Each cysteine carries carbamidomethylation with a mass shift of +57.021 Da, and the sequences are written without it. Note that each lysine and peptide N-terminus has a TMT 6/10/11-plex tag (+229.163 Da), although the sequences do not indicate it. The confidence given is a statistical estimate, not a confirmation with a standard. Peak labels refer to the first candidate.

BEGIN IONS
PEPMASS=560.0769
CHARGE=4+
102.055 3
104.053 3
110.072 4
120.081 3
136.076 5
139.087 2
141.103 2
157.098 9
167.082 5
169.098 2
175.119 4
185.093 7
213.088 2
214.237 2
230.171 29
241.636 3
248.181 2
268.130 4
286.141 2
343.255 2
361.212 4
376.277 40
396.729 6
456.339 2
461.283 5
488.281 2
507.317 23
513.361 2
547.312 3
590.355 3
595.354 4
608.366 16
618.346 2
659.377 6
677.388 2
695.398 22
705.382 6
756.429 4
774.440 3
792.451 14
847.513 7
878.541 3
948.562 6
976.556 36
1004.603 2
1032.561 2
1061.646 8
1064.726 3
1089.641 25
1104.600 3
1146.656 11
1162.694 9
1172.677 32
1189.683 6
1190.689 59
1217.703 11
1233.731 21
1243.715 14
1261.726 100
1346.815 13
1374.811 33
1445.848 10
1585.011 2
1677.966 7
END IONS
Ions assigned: 376.277 (y1), 507.317 (y2), 608.366 (y3), 695.398 (y4), 792.451 (y5), 396.729 (y5²⁺), 361.212 (b1), 595.354 (b6²⁺), 590.355 (y3-H2O), 677.388 (y4-H2O), 774.440 (y5-H2O), 1172.677 (b6-NH3), 1243.715 (b7-NH3), 141.103 (internal-AP-CO), 157.098 (internal-PS-CO), 167.082 (internal-PS-H2O), 169.098 (internal-AP), 185.093 (internal-PS), 268.130 (internal-PST-H2O), 286.141 (internal-PST), 102.055 (E immonium), 104.053 (M immonium), 230.171 (whole tag)
Hits:
1. MQKEITALAPSTMK as its M+1 isotope	fairly confident, 90%
2. LRDYAQLGPRYEVAK	doubtful, 5%
More than one sequence is compatible with the scan.
Modifications: only the fixed ones
Chemical formula: C90[13C]12H177N20[15N]3O27S2
Share of listed intensity explained: 36%

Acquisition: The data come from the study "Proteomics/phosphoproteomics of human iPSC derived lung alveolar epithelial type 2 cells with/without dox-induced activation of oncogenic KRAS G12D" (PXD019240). Sampled organism(s): Homo sapiens. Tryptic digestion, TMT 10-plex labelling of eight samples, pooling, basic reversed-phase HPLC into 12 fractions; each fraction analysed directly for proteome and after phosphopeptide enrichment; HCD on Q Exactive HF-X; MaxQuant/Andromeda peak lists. Recorded for this sample: strain: iPSC line with NKX2-1 GFP and SFTPC tdTomato reporters; material: iPSC-derived alveolar epithelial type 2 cells; genotype: doxycycline-inducible KRAS G12D in AAVS1; extract: whole proteome; tmt mix: doxycycline vs vehicle. The sample was digested using trypsin. Instrument for these spectra: Q Exactive HF-X. Fragment m/z values are singly charged equivalents where a charge could be assigned, and as recorded otherwise.